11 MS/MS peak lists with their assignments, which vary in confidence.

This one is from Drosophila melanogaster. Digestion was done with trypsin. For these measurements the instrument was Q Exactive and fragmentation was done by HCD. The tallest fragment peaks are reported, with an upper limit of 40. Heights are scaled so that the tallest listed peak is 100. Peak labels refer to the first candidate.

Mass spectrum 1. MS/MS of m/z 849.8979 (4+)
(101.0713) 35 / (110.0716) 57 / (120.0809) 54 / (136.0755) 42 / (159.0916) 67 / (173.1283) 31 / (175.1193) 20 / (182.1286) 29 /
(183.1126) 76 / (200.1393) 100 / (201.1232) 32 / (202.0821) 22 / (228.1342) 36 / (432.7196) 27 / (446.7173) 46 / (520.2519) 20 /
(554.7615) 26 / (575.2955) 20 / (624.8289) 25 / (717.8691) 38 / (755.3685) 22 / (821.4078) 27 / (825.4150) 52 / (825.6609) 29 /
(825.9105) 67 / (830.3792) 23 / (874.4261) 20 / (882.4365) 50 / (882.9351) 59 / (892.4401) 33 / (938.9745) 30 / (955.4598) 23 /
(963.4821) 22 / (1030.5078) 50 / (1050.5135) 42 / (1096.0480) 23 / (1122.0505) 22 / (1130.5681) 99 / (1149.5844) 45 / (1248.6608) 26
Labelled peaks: no ion series assigned
Candidate: unidentified

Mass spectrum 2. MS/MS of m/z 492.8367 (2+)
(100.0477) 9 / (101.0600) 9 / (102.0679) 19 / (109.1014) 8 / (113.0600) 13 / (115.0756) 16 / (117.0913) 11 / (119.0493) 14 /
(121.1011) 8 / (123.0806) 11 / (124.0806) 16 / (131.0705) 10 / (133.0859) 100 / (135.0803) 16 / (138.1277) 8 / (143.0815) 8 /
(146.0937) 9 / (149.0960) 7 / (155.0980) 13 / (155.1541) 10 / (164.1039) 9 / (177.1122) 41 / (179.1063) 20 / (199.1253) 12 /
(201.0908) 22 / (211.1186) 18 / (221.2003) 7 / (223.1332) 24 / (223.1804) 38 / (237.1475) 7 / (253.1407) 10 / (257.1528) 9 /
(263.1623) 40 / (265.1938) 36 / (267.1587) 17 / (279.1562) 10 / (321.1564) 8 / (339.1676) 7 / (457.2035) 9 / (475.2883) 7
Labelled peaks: no ion series assigned
Candidate: unassigned

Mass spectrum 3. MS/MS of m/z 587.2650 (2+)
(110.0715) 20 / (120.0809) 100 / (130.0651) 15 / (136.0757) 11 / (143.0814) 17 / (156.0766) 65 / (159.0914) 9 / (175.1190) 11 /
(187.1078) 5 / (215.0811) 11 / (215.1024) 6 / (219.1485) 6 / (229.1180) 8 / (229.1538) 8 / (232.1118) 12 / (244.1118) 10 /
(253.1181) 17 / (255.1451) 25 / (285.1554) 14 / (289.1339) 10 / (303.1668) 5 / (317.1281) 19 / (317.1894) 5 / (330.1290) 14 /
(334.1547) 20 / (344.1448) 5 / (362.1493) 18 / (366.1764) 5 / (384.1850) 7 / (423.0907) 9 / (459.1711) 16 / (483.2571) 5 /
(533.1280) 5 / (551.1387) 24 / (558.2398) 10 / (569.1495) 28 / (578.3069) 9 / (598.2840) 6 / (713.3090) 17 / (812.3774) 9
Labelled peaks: no ion series assigned
Candidate: unassigned

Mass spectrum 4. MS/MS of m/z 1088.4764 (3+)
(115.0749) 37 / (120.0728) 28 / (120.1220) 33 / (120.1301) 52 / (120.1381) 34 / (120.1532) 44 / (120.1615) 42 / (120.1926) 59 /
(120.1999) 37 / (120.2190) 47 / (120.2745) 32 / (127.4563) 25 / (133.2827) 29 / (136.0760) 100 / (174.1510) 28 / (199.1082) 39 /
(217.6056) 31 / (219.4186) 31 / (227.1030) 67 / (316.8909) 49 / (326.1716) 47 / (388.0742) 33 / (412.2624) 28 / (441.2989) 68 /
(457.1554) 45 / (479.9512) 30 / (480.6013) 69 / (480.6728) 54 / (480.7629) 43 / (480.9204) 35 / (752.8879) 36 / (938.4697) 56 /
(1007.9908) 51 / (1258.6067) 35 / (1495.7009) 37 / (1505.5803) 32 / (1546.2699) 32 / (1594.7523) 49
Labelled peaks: no ion series assigned
Candidate: unknown

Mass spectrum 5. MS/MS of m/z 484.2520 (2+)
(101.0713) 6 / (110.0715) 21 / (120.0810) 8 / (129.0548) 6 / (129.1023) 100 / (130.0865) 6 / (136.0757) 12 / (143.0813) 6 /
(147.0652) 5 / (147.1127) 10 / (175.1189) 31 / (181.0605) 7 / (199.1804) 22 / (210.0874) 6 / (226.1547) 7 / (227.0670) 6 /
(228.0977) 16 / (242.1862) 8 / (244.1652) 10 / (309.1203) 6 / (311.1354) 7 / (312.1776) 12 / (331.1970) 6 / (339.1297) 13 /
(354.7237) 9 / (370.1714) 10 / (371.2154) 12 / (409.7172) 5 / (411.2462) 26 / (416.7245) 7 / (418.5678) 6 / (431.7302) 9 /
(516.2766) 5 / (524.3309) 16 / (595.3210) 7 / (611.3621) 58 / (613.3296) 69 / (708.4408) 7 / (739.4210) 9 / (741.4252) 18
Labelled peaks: no ion series assigned
Candidate: unassigned

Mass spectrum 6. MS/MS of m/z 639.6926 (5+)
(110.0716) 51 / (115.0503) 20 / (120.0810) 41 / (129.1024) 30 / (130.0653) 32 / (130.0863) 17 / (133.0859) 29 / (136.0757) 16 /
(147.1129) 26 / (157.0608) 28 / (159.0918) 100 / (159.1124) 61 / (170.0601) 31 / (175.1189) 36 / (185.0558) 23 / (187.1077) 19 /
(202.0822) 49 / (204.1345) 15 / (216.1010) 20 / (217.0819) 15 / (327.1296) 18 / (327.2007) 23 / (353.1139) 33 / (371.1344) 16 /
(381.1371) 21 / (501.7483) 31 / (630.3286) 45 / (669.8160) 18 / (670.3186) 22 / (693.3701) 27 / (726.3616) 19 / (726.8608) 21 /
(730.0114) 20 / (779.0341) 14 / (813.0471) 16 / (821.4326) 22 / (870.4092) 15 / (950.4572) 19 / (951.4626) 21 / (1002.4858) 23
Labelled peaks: no ion series assigned
Candidate: not identified

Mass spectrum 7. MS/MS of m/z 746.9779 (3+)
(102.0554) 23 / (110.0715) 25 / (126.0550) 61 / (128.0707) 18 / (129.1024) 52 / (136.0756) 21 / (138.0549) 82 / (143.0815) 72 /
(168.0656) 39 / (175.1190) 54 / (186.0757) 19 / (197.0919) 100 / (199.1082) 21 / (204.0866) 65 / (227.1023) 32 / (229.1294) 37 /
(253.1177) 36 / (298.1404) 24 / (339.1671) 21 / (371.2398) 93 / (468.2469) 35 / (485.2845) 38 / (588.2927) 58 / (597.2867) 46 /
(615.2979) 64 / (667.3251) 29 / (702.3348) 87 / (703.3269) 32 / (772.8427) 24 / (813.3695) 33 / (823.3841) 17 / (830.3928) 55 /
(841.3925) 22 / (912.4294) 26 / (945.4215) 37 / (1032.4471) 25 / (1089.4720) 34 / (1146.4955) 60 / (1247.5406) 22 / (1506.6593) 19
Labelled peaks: no ion series assigned
Candidate: no peptide assigned

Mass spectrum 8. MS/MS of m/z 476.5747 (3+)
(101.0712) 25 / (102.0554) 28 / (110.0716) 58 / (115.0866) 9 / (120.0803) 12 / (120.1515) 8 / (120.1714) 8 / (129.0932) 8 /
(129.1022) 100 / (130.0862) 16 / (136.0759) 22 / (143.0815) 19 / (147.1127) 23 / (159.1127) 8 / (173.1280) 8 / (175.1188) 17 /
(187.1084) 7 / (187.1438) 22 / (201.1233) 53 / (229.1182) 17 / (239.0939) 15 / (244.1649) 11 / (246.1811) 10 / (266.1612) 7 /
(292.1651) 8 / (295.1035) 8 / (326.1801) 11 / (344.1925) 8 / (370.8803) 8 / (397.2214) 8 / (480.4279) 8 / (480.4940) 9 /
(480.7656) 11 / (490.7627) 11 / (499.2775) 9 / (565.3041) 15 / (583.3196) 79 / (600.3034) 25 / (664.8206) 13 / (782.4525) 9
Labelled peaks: no ion series assigned
Candidate: none found

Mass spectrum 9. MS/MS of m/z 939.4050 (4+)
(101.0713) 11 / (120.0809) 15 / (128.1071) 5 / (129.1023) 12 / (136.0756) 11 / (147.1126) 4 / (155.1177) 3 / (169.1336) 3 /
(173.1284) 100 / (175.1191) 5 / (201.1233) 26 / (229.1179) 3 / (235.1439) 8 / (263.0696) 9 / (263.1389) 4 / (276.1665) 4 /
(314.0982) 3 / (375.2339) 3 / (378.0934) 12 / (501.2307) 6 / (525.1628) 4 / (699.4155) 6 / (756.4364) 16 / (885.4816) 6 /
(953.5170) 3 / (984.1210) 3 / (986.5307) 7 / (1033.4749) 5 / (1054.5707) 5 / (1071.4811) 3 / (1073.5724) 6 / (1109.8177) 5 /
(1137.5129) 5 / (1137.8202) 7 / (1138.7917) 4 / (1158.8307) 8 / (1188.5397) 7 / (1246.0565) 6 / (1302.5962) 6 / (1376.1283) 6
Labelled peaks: no ion series assigned
Candidate: unknown

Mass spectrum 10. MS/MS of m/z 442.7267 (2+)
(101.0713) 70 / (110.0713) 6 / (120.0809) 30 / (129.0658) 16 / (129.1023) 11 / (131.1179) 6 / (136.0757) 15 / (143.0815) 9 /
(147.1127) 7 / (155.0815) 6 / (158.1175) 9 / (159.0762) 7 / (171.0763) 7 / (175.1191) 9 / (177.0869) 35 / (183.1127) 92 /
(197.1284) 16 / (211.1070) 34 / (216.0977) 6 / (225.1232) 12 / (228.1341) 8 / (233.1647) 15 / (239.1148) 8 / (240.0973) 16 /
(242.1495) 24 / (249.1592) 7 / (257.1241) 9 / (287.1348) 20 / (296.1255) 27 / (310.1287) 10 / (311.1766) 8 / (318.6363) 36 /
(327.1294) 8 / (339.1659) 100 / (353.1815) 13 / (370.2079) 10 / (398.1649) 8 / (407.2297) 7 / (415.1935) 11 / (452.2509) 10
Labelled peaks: no ion series assigned
Candidate: no peptide assigned

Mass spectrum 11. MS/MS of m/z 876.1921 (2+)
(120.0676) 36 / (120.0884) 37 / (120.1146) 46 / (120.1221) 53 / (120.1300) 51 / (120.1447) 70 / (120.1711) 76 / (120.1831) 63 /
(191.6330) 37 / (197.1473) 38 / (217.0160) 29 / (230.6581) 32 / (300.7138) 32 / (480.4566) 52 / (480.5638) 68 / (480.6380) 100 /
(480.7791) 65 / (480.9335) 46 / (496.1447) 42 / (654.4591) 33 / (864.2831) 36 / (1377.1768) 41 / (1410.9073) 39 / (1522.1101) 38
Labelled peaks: no ion series assigned
Candidate: unassigned